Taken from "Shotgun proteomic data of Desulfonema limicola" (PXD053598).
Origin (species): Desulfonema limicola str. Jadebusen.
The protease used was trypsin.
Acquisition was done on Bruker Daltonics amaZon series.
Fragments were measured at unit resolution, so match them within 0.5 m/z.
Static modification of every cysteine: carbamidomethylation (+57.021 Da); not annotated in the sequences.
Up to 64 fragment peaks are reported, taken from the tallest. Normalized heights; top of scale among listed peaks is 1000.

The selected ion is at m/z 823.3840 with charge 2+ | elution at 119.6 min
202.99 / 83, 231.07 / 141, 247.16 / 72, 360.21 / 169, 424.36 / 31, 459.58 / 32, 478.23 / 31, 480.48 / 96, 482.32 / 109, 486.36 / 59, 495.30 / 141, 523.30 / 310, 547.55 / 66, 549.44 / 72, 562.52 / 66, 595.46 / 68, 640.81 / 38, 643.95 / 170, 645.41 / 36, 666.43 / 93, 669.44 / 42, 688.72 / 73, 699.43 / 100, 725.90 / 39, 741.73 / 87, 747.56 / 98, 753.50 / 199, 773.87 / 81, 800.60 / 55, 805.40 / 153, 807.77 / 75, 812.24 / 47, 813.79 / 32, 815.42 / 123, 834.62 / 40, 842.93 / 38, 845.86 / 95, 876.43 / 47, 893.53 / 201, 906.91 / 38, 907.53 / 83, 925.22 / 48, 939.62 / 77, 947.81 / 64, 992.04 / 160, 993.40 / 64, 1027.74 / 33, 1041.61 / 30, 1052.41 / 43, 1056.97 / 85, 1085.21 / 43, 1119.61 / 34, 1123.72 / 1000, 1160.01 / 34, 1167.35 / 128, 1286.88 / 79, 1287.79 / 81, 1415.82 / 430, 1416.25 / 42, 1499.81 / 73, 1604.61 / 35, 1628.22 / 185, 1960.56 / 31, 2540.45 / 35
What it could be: {"VMEYPSWSADYGIK": 0.99}
Modified residues: none
Bonds covered: 10 of 13
From protein: DUF4198 (dnl_49110, A0A975BBC6)
Location: 86-99
Organism: Desulfonema limicola
Observed mass: 1644.753 Da
Residues the ladder does not order: P5-S6, Y11-I13
Peak identities:
| m/z | ion |
|---|---|
| 1123.72 | y10 |
| 1415.82 | y12 |
| 523.30 | b4 |
| 893.53 | b7 |
| 753.50 | y7 |
| 643.95 | y11^2+ |
| 360.21 | b3 |
| 495.30 | a4 |
| 231.07 | b2 |
| 699.43 | y12-H2O^2+ |
| 480.48 | y4 |
| 666.43 | y6 |
| 202.99 | a2 |
| 773.87 | y13^2+ |
| 1286.88 | y11 |
| 939.62 | y8 |
| 1499.81 | b13 |
| 595.46 | y5 |
| 562.52 | y10^2+ |
| 876.43 | b7-NH3 |